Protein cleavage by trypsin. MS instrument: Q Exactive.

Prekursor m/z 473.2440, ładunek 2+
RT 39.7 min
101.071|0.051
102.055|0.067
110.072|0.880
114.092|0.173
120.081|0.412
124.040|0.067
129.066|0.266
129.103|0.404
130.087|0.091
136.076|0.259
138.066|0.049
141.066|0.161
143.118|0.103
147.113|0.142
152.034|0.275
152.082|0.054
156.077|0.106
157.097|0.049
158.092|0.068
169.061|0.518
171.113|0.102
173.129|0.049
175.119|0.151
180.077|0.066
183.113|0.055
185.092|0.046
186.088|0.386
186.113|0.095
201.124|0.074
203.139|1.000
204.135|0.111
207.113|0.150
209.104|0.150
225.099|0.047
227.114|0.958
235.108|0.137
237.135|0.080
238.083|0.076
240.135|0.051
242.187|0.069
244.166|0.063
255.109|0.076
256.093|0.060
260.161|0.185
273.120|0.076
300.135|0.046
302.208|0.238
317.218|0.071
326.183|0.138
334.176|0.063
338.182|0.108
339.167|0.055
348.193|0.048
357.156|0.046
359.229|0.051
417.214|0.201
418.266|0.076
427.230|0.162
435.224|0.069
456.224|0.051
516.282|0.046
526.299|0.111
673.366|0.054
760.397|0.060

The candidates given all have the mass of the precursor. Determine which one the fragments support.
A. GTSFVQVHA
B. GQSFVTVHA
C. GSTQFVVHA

B: GQSFVTVHA. Matches among the b and y ions: 2 for A, 8 for B and 2 for C.

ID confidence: 99%
Interpreted peaks:
mz,ion
101.071,imm(Q)
110.072,imm(H)
120.081,imm(F)
158.092,a2
169.061,b2-NH3
186.088,b2
209.104,y2-H2O
227.114,y2
255.109,b3-H2O
256.093,b3-NH3
273.120,b3
326.183,y3
334.176,internal SFV
338.182,internal TVH
348.193,internal FVT
427.230,y4
435.224,internal SFVT
526.299,y5
673.366,y6
760.397,y7